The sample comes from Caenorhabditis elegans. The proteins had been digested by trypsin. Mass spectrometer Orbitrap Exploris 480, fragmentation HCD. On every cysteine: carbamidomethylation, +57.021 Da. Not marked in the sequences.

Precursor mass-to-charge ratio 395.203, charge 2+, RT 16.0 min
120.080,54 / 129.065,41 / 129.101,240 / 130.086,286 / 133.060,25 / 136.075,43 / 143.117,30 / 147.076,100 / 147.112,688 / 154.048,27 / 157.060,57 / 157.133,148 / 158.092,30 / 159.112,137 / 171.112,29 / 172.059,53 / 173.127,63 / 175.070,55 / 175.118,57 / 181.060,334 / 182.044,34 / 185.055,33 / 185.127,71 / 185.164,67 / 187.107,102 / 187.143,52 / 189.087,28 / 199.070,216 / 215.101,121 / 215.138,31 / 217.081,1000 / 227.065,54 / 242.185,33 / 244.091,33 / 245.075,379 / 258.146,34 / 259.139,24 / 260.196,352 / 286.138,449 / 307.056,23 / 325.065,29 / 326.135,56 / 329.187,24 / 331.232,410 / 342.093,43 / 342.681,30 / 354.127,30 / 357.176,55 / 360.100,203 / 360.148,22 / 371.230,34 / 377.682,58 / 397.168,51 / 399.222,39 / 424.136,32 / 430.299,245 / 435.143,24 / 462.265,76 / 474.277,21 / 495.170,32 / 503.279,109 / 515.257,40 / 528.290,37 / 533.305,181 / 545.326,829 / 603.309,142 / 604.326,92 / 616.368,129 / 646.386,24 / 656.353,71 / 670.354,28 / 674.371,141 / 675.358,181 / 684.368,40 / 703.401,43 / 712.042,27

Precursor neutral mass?
788.391 Da, i.e. (m/z − 1.00728) × 2.

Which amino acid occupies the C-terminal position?
Lysine [K].

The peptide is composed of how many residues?
A total of 7 residues.

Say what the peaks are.
a2: 217.081
y5: 545.326
y1: 147.112
internal-DVA: 286.138
y3: 331.232
b2: 245.075
y2: 260.196
y1-NH3: 130.086
y4: 430.299
y1-H2O: 129.101
b3: 360.100
internal-AI-CO: 157.133
y6: 674.371
internal-DV: 215.101
internal-DV-CO: 187.107
internal-AI: 185.127
y6-H2O: 656.353
b2-H2O: 227.065
b3-H2O: 342.093
internal-DVAI: 399.222
y2-H2O: 242.185
internal-VA-CO: 143.117
internal-VA: 171.112

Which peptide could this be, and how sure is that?
- DEDVAIK | 99%

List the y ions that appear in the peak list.
y1, y2, y3, y4, y5 and y6.

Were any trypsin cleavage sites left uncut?
There are none.

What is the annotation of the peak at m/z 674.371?
The peak at m/z 674.371 is the ion y6, which here means the last 6 residues (EDVAIK), charge 1+.